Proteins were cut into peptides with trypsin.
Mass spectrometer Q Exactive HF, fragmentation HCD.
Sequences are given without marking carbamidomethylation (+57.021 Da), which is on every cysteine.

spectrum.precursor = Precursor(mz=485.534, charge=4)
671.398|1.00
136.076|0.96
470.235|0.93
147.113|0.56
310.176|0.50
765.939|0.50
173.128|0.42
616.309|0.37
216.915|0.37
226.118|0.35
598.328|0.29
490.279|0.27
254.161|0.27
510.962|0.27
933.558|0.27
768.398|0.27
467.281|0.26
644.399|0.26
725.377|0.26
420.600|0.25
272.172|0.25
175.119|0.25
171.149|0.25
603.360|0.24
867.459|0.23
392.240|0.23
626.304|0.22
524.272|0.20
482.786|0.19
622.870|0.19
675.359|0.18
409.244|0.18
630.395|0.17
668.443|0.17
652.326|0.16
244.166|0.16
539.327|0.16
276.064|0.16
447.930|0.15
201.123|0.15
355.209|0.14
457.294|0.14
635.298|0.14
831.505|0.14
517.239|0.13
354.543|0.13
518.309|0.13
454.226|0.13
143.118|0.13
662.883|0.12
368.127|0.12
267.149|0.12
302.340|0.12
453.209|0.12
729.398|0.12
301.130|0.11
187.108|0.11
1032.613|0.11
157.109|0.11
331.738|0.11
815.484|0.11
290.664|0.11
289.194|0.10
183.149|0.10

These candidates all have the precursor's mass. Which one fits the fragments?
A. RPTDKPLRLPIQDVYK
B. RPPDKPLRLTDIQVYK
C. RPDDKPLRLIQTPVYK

A; RPTDKPLRLPIQDVYK.

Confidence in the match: very strong
Ion assignments:
ion	m/z
imm(Y)	136.076
y1	147.113
b2	254.161
b5-H2O 2+	290.664
y2	310.176
b3	355.209
b10 3+	392.240
y3	409.244
y11 3+	447.930
b4-NH3	453.209
PIQD internal	454.226
b4	470.235
b8 2+	482.786
b13 3+	510.962
y4	524.272
b9 2+	539.327
b5	598.328
y10 2+	622.870
y5-NH3	635.298
b11 2+	644.399
y5	652.326
y11-NH3 2+	662.883
y11 2+	671.398
b13 2+	765.939